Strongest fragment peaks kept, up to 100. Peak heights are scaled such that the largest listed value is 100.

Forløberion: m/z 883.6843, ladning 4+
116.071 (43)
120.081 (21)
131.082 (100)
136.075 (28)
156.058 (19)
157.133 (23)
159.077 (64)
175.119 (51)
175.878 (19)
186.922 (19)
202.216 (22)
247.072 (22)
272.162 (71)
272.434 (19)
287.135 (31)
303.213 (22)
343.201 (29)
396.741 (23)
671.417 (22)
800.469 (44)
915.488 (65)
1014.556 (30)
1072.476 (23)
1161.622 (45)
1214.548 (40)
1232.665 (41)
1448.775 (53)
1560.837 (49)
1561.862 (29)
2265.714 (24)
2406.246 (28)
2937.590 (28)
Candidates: unassigned
Neutral mass: 3530.708 Da

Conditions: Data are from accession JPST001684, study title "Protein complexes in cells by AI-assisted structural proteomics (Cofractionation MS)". The sample was obtained from Bacillus subtilis subsp. subtilis str. 168. B. subtilis 168 cells crosslinked in cell with DSSO or untreated, lysed, native size-exclusion co-fractionation, trypsin digestion, C18 cleanup; label-free LC-MS/MS on Q Exactive HF with Ultimate 3000, 90 min gradient; MaxQuant peak lists. Digest: trypsin.